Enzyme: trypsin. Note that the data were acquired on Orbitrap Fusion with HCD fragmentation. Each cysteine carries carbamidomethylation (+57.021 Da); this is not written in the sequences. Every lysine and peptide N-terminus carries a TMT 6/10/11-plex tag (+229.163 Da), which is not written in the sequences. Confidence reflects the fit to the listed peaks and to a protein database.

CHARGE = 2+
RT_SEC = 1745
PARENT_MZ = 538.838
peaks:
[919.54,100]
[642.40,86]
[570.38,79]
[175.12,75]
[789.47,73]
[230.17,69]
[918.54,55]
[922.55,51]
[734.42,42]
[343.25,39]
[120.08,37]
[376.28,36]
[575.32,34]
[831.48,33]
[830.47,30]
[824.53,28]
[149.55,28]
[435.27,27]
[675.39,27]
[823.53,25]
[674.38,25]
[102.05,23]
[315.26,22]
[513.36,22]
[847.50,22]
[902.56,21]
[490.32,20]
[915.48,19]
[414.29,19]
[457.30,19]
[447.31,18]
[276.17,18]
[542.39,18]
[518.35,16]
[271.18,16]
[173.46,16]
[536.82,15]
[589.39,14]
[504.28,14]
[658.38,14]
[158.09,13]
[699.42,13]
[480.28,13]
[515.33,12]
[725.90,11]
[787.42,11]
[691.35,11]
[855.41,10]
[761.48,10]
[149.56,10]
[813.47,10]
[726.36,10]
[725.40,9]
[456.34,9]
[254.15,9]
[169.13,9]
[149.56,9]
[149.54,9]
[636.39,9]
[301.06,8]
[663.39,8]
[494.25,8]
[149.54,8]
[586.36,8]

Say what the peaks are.
102.05 = imm E | 120.08 = imm F | 158.09 = y1-NH3 | 175.12 = y1 | 230.17 = cleaved tag | 271.18 = y2-NH3 | 315.26 = a1 | 343.25 = b1 | 414.29 = b2 | 435.27 = y3 | 513.36 = b3 | 642.40 = b4 | 663.39 = y5 | 734.42 = y6 | 761.48 = a5 | 789.47 = b5 | 902.56 = b6

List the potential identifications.
IAVEFLR
Match probability: 0.99
Other possibilities: n/a

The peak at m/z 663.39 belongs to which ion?
m/z: 663.39 | Ion: y5 | Description: the last 5 residues (VEFLR), charge 1+

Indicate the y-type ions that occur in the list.
y1, y3, y5 and y6.

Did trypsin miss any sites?
Count: 0.